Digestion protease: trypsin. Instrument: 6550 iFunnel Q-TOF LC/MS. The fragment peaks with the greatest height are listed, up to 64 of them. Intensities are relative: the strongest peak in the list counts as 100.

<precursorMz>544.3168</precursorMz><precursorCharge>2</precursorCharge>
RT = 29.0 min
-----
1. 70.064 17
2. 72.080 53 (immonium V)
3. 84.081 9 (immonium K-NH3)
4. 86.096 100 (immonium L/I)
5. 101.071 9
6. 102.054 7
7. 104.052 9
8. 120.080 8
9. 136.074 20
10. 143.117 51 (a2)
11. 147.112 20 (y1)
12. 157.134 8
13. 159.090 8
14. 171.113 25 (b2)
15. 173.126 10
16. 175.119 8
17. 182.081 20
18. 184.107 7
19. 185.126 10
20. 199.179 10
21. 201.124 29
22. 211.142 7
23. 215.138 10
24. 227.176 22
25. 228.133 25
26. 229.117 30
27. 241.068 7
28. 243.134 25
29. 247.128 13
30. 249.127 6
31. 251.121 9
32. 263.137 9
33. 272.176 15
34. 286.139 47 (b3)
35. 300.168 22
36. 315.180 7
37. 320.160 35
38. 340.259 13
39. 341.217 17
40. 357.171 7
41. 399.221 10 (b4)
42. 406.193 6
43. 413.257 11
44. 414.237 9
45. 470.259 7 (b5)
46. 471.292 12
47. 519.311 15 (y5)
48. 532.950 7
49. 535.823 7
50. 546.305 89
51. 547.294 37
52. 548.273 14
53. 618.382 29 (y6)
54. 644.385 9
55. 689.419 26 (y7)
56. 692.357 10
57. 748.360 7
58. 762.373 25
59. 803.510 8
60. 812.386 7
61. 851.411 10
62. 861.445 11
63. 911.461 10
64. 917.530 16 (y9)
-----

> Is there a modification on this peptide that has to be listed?
No.

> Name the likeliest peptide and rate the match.
GIDLAVTTAVK, very strong

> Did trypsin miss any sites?
Count: 0.

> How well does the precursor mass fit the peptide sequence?
The expected m/z is 544.3215, making the error -8.7 ppm.

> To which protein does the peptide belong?
Chaperonin GroEL (groL, G4SW72), residues 119 to 129.

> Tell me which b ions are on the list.
b2, b3, b4 and b5.